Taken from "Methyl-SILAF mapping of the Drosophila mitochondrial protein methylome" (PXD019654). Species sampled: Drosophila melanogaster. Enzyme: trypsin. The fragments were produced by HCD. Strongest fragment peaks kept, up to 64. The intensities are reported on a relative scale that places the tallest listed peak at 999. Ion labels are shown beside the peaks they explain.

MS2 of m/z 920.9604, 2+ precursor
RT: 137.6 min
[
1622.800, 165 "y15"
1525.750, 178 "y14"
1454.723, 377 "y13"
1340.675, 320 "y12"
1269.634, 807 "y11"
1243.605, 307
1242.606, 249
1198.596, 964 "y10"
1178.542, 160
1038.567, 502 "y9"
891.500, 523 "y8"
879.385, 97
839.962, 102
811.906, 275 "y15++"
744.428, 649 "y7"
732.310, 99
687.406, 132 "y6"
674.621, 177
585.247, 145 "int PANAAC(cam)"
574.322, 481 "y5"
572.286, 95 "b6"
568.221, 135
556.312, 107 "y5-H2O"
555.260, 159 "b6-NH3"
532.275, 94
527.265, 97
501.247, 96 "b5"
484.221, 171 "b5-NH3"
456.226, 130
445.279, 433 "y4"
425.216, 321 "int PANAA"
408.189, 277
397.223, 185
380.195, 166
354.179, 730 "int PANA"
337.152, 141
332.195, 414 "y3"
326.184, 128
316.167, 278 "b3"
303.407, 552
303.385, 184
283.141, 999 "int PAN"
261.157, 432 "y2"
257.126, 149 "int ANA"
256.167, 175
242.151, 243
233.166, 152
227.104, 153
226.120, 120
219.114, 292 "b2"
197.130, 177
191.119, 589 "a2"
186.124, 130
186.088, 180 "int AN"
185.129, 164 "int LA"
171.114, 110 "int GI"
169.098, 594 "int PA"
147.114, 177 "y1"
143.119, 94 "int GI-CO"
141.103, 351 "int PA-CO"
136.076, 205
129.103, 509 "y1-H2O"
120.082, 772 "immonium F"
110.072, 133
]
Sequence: AFPANAAC(cam)FFGIELANK (prob. 99%)
PTMs: carbamidomethylation on C8; Formula: C85H125N21O23S; Calculated mass: 1839.8978 Da; Share of listed intensity explained: 74%; Bond coverage: 15 of 16; Protein match: Congested-like trachea protein (colt, Q9VQG4); Residues: 281-297; Taxon: Drosophila melanogaster; Precursor neutral mass: 1839.906 Da; Residues whose order the peaks leave open: A1-F2